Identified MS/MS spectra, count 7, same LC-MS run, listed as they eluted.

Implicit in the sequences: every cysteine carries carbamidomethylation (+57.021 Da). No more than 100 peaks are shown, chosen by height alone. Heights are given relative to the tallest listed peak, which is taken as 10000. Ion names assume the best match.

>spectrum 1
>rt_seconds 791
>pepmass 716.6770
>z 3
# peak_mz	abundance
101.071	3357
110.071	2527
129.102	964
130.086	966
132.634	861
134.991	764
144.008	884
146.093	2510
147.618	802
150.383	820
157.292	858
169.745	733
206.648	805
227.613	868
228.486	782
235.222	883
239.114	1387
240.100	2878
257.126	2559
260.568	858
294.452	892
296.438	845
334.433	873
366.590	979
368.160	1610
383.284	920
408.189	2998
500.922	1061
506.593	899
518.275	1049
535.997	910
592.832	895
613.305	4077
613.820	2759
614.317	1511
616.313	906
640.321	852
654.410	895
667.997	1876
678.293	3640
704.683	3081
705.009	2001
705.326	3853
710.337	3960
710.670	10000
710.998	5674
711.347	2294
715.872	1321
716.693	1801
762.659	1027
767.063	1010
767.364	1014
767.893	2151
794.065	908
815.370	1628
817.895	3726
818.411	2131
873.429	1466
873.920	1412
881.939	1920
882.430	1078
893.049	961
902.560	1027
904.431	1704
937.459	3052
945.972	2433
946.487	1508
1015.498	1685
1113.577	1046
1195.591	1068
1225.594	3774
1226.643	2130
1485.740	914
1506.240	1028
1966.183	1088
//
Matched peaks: 101.071 (a1) | 110.071 (Imm-H) | 239.114 (b2-18) | 240.100 (b2-17) | 257.126 (b2) | 368.160 (b3-17) | 408.189 (y8(2+)) | 518.275 (y6) | 613.305 (y12(2+)) | 678.293 (y7) | 710.337 (p-18(3+)) | 710.670 (p-17(3+)) | 710.998 (p-17(3+)+i) | 767.364 (y15(2+)) | 815.370 (y8) | 817.895 (y16(2+)) | 873.429 (y17-17(2+)) | 881.939 (y17(2+)) | 937.459 (y18-17(2+)) | 945.972 (y18(2+)) | 1225.594 (y12)
Top candidate: QQQQTGNHPITVHCSAGAGR with an M+1 precursor (confidence 90%)
Molecular formula: C86H139N33O30S

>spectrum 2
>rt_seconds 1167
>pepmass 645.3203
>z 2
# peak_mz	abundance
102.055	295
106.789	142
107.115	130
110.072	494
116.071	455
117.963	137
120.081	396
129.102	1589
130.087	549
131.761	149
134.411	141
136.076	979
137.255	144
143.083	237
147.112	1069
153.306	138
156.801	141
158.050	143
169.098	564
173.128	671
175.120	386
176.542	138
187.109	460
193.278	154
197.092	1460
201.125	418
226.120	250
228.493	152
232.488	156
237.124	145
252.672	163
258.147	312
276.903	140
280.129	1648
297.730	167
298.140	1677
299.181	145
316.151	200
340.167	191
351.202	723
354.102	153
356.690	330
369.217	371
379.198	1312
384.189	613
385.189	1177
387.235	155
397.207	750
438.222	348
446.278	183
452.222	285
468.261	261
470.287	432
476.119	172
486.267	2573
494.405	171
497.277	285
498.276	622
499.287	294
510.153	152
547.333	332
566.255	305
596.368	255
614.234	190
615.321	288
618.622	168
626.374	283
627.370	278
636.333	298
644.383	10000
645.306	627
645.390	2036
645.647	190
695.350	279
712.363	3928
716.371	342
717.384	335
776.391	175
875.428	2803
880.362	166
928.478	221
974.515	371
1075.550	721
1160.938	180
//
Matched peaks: 102.055 (Imm-E) | 116.071 (a1) | 129.102 (y1-18) | 130.087 (y1-17) | 136.076 (Imm-Y) | 147.112 (y1) | 173.128 (int(TV-28)) | 187.109 (a2) | 197.092 (b2-18) | 201.125 (int(TV)) | 226.120 (int(PQ)) | 298.140 (b3-18) | 316.151 (b3) | 356.690 (y6(2+)) | 397.207 (b4-18) | 438.222 (y7(2+)) | 468.261 (y4-18) | 486.267 (y4) | 566.255 (int(PEPQN)) | 615.321 (y5) | 695.350 (y6-17) | 712.363 (y6) | 875.428 (y7) | 974.515 (y8) | 1075.550 (y9)
Top candidate: [+42.0106]-TATVYPEPQNK (confidence 99%)
Molecular formula: C57H88N14O20
Precursor mass error: -3.0 ppm

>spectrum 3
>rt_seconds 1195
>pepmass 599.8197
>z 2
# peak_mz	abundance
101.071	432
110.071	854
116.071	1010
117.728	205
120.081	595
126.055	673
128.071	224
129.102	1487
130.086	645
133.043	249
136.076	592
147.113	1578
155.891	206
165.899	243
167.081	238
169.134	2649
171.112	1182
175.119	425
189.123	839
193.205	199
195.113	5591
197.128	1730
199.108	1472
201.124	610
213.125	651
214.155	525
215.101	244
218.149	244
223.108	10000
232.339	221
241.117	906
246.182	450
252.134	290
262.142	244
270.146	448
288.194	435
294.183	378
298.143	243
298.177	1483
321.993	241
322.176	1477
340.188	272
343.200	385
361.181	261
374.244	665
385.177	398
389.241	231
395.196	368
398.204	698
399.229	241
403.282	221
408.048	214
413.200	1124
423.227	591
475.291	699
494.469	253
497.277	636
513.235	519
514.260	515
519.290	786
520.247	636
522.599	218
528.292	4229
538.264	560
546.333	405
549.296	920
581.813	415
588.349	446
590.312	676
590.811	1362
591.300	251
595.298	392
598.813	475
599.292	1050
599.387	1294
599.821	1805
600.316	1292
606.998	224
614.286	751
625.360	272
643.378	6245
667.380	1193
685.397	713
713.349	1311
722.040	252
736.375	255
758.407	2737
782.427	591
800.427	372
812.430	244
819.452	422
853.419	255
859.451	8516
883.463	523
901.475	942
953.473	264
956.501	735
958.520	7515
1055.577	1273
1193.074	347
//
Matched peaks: 116.071 (a1) | 129.102 (y1-18) | 130.086 (y1-17) | 147.113 (y1) | 169.134 (int(PV-28)) | 171.112 (int(AV)) | 197.128 (int(PV)) | 201.124 (int(VT)) | 213.125 (a2) | 223.108 (b2-18) | 241.117 (b2) | 246.182 (y2) | 252.134 (int(PAT-18)) | 270.146 (int(PAT)) | 298.177 (int(PVT)) | 322.176 (b3-18) | 340.188 (b3) | 374.244 (y4) | 398.204 (int(PATGA)) | 423.227 (b4-18) | 475.291 (y5) | 497.277 (int(PATGAV)) | 519.290 (y11-18(2+)) | 528.292 (y11(2+)) | 546.333 (y6) | 590.811 (p-18(2+)) | 591.300 (p-17(2+)) | 599.821 (p(2+)) | 625.360 (y7-18) | 643.378 (y7) | 758.407 (y8) | 859.451 (y9) | 953.473 (b10) | 958.520 (y10) | 1055.577 (y11)
Top candidate: [+42.0106]-TPVTDPATGAVK (confidence 99%)
Molecular formula: C52H87N13O19
Precursor mass error: +0.6 ppm

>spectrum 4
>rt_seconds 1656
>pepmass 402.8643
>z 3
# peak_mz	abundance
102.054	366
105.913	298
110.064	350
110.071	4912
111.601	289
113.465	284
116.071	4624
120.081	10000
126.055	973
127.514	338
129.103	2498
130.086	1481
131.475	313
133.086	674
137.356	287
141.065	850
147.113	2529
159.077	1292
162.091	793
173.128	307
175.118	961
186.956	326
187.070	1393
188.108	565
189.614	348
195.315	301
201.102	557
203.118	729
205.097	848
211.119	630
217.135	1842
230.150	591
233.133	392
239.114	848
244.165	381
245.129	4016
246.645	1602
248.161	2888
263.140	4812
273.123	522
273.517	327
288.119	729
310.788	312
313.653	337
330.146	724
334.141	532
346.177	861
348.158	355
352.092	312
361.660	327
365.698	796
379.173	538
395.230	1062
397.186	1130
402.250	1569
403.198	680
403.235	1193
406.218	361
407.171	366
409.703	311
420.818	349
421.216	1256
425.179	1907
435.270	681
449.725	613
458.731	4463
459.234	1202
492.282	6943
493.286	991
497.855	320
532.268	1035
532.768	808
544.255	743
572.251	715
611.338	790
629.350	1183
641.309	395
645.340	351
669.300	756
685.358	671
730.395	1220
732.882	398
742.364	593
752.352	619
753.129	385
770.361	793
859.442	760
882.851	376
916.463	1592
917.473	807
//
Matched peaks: 102.054 (Imm-E) | 110.071 (Imm-H) | 116.071 (a1) | 120.081 (Imm-F) | 129.103 (y1-18) | 130.086 (y1-17) | 147.113 (y1) | 159.077 (int(GE-28)) | 187.070 (int(GE)) | 205.097 (int(FG)) | 211.119 (int(TH-28)) | 217.135 (int(PF-28)) | 230.150 (y2-18) | 239.114 (int(TH)) | 245.129 (int(PF)) | 246.645 (y4(2+)) | 248.161 (y2) | 263.140 (a2) | 273.123 (b2-18) | 288.119 (int(GET)) | 330.146 (b3-18) | 334.141 (int(FGE)) | 346.177 (int(PFT)) | 348.158 (b3) | 365.698 (y6(2+)) | 395.230 (y3) | 397.186 (p-17(3+)) | 421.216 (y7-18(2+)) | 425.179 (int(GETH)) | 449.725 (y8-18(2+)) | 458.731 (y8(2+)) | 459.234 (y8(2+)+i) | 492.282 (y4) | 493.286 (y4+i) | 532.268 (y9(2+)) | 532.768 (y9(2+)+i) | 611.338 (y5-18) | 629.350 (y5) | 730.395 (y6) | 859.442 (y7) | 916.463 (y8) | 917.473 (y8+i)
Top candidate: [+42.0106]-TFGETHPFTK (confidence 99%)
Molecular formula: C56H79N13O17
Precursor mass error: -0.5 ppm

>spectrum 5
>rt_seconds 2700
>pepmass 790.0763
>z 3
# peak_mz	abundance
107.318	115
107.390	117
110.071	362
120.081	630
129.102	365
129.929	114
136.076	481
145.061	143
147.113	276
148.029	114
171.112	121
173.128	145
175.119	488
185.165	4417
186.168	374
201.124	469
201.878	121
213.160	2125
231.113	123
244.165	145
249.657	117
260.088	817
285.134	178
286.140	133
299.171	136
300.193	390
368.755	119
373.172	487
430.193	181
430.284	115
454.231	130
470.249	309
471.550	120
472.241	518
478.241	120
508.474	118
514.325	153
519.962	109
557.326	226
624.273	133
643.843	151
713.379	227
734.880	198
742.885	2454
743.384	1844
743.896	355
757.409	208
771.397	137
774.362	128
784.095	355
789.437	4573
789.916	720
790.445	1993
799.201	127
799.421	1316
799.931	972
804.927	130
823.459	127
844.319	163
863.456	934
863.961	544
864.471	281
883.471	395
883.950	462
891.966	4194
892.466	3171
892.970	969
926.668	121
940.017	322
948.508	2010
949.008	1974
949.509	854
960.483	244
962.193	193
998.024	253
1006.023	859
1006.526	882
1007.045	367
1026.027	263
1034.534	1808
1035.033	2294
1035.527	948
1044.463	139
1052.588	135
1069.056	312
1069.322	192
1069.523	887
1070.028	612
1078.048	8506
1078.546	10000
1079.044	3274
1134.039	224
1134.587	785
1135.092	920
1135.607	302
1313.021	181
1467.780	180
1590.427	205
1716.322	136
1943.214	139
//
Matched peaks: 110.071 (Imm-H) | 120.081 (Imm-F) | 145.061 (int(SG)) | 171.112 (int(LG)) | 173.128 (int(LS-28)) | 175.119 (y1) | 185.165 (a2) | 186.168 (a2+i) | 201.124 (int(LS)) | 213.160 (b2) | 260.088 (int(SGD)) | 286.140 (int(GDL)) | 299.171 (int(LGQ)) | 300.193 (b3) | 373.172 (int(LSGD)) | 454.231 (b5-18) | 470.249 (y4) | 472.241 (b5) | 742.885 (y13(2+)) | 743.384 (y13(2+)+i) | 799.421 (y14(2+)) | 863.456 (y15(2+)) | 863.961 (y15(2+)+i) | 891.966 (y16(2+)) | 892.466 (y16(2+)+i) | 892.970 (y16(2+)+2i) | 948.508 (y17(2+)) | 949.008 (y17(2+)+i) | 949.509 (y17(2+)+2i) | 1006.023 (y18(2+)) | 1006.526 (y18(2+)+i) | 1026.027 (y19-17(2+)) | 1034.534 (y19(2+)) | 1035.033 (y19(2+)+i) | 1035.527 (y19(2+)+2i) | 1078.048 (y20(2+)) | 1078.546 (y20(2+)+i) | 1079.044 (y20(2+)+2i) | 1134.587 (y21(2+)) | 1135.092 (y21(2+)+i)
Top candidate: VLSGDLGQLPTGIRDFVEHSAR with an M+1 precursor (confidence 90%)
Molecular formula: C103H167N31O33

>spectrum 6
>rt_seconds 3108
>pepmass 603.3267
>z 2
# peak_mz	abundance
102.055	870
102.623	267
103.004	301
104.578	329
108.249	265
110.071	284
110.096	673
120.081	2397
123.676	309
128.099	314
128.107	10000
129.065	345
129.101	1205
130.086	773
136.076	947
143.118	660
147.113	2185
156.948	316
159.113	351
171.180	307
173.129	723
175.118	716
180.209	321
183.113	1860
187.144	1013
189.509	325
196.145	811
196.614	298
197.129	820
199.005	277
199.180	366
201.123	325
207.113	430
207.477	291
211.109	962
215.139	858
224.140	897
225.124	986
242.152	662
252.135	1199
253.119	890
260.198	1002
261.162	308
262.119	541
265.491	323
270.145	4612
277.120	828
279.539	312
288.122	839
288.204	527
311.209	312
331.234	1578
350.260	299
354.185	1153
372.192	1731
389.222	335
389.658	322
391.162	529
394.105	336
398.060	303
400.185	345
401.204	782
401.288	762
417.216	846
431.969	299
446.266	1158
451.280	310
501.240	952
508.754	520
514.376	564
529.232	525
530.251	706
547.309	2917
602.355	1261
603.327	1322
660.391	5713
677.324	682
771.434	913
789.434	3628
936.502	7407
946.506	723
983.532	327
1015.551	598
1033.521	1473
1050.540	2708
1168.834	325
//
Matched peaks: 102.055 (Imm-E) | 120.081 (Imm-F) | 128.107 (a1) | 129.101 (y1-18) | 130.086 (y1-17) | 147.113 (y1) | 187.144 (int(LT-28)) | 197.129 (int(LT-18)) | 215.139 (int(LT)) | 242.152 (a2) | 252.135 (b2-18) | 253.119 (b2-17) | 260.198 (y2) | 262.119 (int(NF)) | 270.145 (b2) | 277.120 (int(FE)) | 288.122 (int(TDA)) | 331.234 (y3) | 389.222 (a3) | 391.162 (int(NFE)) | 400.185 (b3-17) | 401.204 (int(LTDA)) | 417.216 (b3) | 446.266 (y4) | 529.232 (b4-17) | 547.309 (y5) | 603.327 (p(2+)) | 660.391 (y6) | 789.434 (y7) | 936.502 (y8) | 1033.521 (y9-17) | 1050.540 (y9)
Top candidate: [+42.0106]-LNFELTDALK (confidence 99%)
Molecular formula: C55H88N12O18
Precursor mass error: +4.1 ppm

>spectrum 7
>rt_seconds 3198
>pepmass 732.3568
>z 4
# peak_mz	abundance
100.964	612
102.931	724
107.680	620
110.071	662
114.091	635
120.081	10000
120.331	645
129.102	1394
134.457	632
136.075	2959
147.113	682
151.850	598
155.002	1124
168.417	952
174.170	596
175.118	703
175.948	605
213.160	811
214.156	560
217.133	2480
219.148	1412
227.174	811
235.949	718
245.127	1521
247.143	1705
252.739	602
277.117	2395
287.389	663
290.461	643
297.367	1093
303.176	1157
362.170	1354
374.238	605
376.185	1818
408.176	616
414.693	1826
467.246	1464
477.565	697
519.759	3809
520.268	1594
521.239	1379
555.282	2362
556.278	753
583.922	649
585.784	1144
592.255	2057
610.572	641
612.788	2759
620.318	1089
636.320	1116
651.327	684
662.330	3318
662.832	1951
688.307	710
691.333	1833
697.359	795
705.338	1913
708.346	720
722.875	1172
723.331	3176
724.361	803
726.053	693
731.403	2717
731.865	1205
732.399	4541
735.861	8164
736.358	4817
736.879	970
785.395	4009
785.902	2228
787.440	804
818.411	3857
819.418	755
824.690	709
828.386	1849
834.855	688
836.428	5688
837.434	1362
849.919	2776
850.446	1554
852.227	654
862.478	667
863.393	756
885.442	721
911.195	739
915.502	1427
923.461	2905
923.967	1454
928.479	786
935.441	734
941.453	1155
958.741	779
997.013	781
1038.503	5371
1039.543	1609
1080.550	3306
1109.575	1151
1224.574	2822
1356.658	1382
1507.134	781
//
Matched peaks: 110.071 (Imm-H) | 120.081 (Imm-F) | 175.118 (y1) | 214.156 (a2) | 217.133 (int(PF-28)) | 219.148 (int(VF-28)) | 245.127 (int(PF)) | 247.143 (int(VF)) | 277.117 (int(FE)) | 303.176 (y2) | 362.170 (b7(2+)) | 376.185 (int(FEV)) | 414.693 (y6(2+)) | 467.246 (b9(2+)) | 519.759 (y8(2+)) | 521.239 (int(PFFE)) | 555.282 (y9(2+)) | 592.255 (y4) | 612.788 (y10(2+)) | 636.320 (b6) | 662.330 (y11(2+)) | 662.832 (y11(2+)+i) | 705.338 (b7-18) | 723.331 (b7) | 735.861 (y12(2+)) | 736.358 (y12(2+)+i) | 785.395 (y13(2+)) | 785.902 (y13(2+)+i) | 818.411 (b8-18) | 819.418 (b8-18+i) | 828.386 (y6) | 836.428 (b8) | 837.434 (b8+i) | 849.919 (y14(2+)) | 923.461 (y15(2+)) | 923.967 (y15(2+)+i) | 941.453 (y7) | 1038.503 (y8) | 1080.550 (b10) | 1224.574 (y10) | 1356.658 (b12)
Top candidate: QIHEGASLPFFEVFVDAPLHVCEQR with an M+1 precursor (confidence 90%)
Molecular formula: C133H197N35O38S

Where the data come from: Species: Homo sapiens. The sample was digested using trypsin. Ion dissociation was performed by HCD.